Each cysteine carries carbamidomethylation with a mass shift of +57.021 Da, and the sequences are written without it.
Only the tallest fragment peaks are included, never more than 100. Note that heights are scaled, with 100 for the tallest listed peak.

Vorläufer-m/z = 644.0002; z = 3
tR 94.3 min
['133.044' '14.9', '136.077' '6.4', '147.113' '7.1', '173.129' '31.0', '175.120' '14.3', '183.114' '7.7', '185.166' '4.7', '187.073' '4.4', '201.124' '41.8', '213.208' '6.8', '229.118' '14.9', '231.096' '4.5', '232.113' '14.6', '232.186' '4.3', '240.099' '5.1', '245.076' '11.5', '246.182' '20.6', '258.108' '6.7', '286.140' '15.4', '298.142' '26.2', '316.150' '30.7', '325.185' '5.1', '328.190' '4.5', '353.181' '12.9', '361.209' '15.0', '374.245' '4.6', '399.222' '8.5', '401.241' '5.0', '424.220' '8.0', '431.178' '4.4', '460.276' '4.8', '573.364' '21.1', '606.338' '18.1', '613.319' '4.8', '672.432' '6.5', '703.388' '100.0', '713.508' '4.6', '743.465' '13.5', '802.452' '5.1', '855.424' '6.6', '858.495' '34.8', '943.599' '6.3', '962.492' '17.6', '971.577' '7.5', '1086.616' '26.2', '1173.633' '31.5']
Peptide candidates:
* EQLAQLDGICVPGGFGIR (0.90)
Precursor mass error: +0.5 ppm
Intensity explained: 33%
Bonds covered: 7 of 17
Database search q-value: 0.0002
Neutral mass: 1928.979 Da
Marked peaks:
| m/z | ion |
|---|---|
| 133.044 | imm C(cam) |
| 175.120 | y1 |
| 240.099 | b2-H2O |
| 258.108 | b2 |
| 286.140 | int. LDG |
| 353.181 | b3-H2O |
| 424.220 | b4-H2O |
| 606.338 | y6 |
| 703.388 | y7 |
| 802.452 | y8 |
| 855.424 | b8 |
| 962.492 | y9 |

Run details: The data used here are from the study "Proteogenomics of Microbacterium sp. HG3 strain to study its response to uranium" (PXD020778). Sampled organism(s): Microbacterium sp. Recorded for this sample: strain: HG3. Proteins were subjected to digestion with trypsin. The experiment used Q Exactive HF as its mass spectrometer.